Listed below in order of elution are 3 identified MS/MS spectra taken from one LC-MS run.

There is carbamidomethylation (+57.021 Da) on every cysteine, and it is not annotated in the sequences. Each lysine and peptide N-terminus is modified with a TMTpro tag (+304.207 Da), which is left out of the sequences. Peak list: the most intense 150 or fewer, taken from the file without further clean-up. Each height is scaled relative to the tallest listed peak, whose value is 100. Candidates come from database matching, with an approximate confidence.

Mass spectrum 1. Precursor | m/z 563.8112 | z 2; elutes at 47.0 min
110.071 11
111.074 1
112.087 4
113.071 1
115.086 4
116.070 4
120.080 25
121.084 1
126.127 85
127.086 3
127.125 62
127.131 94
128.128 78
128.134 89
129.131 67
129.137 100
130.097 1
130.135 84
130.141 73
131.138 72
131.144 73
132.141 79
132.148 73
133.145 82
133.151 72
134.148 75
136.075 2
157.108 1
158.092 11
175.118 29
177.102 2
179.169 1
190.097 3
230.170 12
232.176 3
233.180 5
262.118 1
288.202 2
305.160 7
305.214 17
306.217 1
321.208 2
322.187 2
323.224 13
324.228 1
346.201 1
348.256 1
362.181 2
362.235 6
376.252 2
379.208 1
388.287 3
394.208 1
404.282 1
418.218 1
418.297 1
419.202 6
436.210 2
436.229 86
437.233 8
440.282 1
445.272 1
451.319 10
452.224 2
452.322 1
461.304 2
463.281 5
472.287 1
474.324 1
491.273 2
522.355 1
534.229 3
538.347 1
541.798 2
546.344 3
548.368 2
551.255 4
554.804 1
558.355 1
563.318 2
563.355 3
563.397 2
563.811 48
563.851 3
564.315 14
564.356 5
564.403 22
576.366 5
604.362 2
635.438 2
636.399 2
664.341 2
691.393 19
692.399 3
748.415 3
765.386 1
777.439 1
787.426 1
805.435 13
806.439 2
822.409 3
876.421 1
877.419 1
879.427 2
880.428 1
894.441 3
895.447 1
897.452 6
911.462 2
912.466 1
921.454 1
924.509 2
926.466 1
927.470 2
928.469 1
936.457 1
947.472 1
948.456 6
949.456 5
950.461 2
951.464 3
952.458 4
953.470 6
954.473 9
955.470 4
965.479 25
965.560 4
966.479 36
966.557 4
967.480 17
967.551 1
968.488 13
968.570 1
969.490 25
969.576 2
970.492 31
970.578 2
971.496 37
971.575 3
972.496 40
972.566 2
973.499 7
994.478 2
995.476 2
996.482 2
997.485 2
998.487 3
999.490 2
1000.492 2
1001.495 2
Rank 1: GTLDGGFR - firm, 99%
Theoretical neutral mass: 1125.6103 Da
Share of listed intensity explained: 76%
Bonds covered: 7 of 7
Fragment matches:
mz,ion
175.118,y1
322.187,y2
379.208,y3
436.229,y4
551.255,y5
664.341,y6
765.386,y7
362.235,b1
463.281,b2
576.366,b3
691.393,b4
748.415,b5
805.435,b6
157.108,y1-H2O
158.092,y1-NH3
305.160,y2-NH3
362.181,y3-NH3
418.218,y4-H2O
419.202,y4-NH3
534.229,y5-NH3
445.272,b2-H2O
558.355,b3-H2O
787.426,b6-H2O
548.368,a3
777.439,a6
554.804,prec-H2O++
563.811,prec++
262.118,internal-GGF
112.087,immonium R-NH3
120.080,immonium F
305.214,cleaved tag
126.127,reporter
127.125,reporter
127.131,reporter
128.128,reporter
128.134,reporter
129.131,reporter
129.137,reporter
130.135,reporter
130.141,reporter
131.138,reporter
131.144,reporter
132.141,reporter
132.148,reporter
133.145,reporter
133.151,reporter
134.148,reporter
121.084,immonium F isotope
306.217,cleaved tag isotope
437.233,y4 isotope
564.315,prec++ isotope
692.399,b4 isotope
806.439,b6 isotope

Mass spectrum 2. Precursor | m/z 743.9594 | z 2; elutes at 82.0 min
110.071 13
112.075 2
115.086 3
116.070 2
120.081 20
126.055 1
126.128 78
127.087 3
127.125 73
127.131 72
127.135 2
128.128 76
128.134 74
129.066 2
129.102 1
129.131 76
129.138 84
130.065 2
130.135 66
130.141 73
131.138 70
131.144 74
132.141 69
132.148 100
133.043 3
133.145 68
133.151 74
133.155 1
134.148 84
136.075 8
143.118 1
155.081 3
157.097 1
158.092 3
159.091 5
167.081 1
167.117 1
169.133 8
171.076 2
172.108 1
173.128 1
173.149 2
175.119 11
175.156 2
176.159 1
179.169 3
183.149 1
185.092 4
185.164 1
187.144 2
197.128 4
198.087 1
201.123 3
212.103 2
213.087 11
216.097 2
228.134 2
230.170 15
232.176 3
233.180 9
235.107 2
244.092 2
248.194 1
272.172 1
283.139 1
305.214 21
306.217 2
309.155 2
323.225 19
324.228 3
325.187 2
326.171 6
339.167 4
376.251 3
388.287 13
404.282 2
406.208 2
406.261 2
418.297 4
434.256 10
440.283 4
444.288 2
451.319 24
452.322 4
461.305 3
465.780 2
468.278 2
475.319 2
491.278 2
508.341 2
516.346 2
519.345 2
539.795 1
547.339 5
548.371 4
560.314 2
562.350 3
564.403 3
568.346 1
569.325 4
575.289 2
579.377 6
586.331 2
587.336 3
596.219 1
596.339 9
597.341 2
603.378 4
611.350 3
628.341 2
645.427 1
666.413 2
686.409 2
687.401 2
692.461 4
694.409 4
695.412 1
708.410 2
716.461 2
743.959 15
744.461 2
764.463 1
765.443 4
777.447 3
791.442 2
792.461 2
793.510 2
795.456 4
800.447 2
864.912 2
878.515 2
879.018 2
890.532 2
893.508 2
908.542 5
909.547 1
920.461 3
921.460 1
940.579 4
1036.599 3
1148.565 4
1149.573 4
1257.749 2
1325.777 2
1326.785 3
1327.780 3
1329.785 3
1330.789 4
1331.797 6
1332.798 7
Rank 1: EIFTLQK - firm, 99%
Theoretical neutral mass: 1485.9052 Da
Share of listed intensity explained: 80%
Bonds covered: 6 of 6
Fragment matches:
mz,ion
451.319,y1
579.377,y2
692.461,y3
793.510,y4
940.579,y5
434.256,b1
547.339,b2
694.409,b3
795.456,b4
908.542,b5
1036.599,b6
562.350,y2-NH3
777.447,b4-H2O
890.532,b5-H2O
406.261,a1
519.345,a2
666.413,a3
743.959,prec++
120.081,immonium F
305.214,cleaved tag
126.128,reporter
127.125,reporter
127.131,reporter
127.135,reporter
128.128,reporter
128.134,reporter
129.131,reporter
129.138,reporter
130.135,reporter
130.141,reporter
131.138,reporter
131.144,reporter
132.141,reporter
132.148,reporter
133.145,reporter
133.151,reporter
133.155,reporter
134.148,reporter
306.217,cleaved tag isotope
452.322,y1 isotope
695.412,b3 isotope
744.461,prec++ isotope
909.547,b5 isotope

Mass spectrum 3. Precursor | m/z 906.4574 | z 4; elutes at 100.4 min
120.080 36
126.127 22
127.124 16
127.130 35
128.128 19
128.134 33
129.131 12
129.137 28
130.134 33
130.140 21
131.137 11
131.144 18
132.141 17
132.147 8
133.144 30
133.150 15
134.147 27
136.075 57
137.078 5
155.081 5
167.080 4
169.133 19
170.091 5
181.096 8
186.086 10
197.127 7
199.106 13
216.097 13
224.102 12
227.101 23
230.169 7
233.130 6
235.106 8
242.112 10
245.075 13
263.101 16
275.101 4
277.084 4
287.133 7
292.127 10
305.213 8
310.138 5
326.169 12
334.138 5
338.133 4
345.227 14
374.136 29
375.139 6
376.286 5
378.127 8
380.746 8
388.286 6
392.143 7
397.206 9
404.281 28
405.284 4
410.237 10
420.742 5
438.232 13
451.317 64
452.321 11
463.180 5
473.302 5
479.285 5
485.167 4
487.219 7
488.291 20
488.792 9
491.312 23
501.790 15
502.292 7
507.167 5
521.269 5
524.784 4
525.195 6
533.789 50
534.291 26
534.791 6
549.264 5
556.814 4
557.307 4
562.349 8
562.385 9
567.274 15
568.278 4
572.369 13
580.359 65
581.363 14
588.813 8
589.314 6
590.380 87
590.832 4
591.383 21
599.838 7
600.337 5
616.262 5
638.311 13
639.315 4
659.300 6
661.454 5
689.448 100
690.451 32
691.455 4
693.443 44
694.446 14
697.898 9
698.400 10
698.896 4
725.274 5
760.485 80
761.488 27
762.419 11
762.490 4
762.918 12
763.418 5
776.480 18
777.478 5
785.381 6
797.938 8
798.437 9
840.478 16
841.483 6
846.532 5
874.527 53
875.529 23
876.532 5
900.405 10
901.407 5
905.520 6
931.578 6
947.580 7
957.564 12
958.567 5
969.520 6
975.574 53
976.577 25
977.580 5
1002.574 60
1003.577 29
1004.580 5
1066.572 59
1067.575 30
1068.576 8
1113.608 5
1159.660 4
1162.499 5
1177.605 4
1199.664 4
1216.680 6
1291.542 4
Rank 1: VSVVANTPSGPVEAFDFDEYQPEM(+15.99)LEK - firm, 99%
Theoretical neutral mass: 3621.8046 Da
Share of listed intensity explained: 88%
Bonds covered: 15 of 26
Fragment matches:
mz,ion
451.317,y1
580.359,y2
693.443,y3
840.478,y4
420.742,y4++
969.520,y5
1066.572,y6
533.789,y6++
404.281,b1
491.312,b2
590.380,b3
689.448,b4
760.485,b5
874.527,b6
975.574,b7
1159.660,b9
1216.680,b10
562.349,y2-H2O
776.480,y4-CH4SO
905.520,y5-CH4SO
1002.574,y6-CH4SO
501.790,y6-CH4SO++
524.784,y6-H2O++
1177.605,y7-NH3
588.813,y7-H2O++
473.302,b2-H2O
572.369,b3-H2O
957.564,b7-H2O
376.286,a1
562.385,a3
661.454,a4
846.532,a6
947.580,a7
155.081,internal-GP
169.133,internal-PV-CO
181.096,internal-TP-H2O
186.086,internal-AN
197.127,internal-PV
199.106,internal-TP
216.097,internal-NT
224.102,internal-PSG-H2O
227.101,internal-PE
235.106,internal-FD-CO
242.112,internal-PSG
245.075,internal-DE
263.101,internal-FD
277.084,internal-EM(+15.99)
287.133,internal-ANT
292.127,internal-YQ
326.169,internal-PVE
334.138,internal-AFD
374.136,internal-PEM(+15.99)
378.127,internal-DFD
392.143,internal-FDE
397.206,internal-PVEA
438.232,internal-PSGPV
463.180,internal-EAFD
487.219,internal-PEM(+15.99)L
507.167,internal-DFDE
525.195,internal-FDFD
567.274,internal-PSGPVE
616.262,internal-PEM(+15.99)LE
659.300,internal-PVEAFD
120.080,immonium F
136.075,immonium Y
305.213,cleaved tag
126.127,reporter
127.124,reporter
127.130,reporter
128.128,reporter
128.134,reporter
129.131,reporter
129.137,reporter
130.134,reporter
130.140,reporter
131.137,reporter
131.144,reporter
132.141,reporter
132.147,reporter
133.144,reporter
133.150,reporter
134.147,reporter
137.078,immonium Y isotope
375.139,internal-PEM(+15.99) isotope
405.284,b1 isotope
452.321,y1 isotope
502.292,y6-CH4SO++ isotope
534.291,y6++ isotope
534.791,y6++ 2nd isotope
568.278,internal-PSGPVE isotope
581.363,y2 isotope
589.314,y7-H2O++ isotope
591.383,b3 isotope
690.451,b4 isotope
691.455,b4 2nd isotope
694.446,y3 isotope
761.488,b5 isotope
762.490,b5 2nd isotope
777.478,y4-CH4SO isotope
841.483,y4 isotope
875.529,b6 isotope
876.532,b6 2nd isotope
958.567,b7-H2O isotope
976.577,b7 isotope
977.580,b7 2nd isotope
1003.577,y6-CH4SO isotope
1004.580,y6-CH4SO 2nd isotope
1067.575,y6 isotope
1068.576,y6 2nd isotope

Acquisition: The biological material was derived from Homo sapiens. Enzyme: trypsin. MS2 spectra: HCD, acquired on Orbitrap Exploris 480.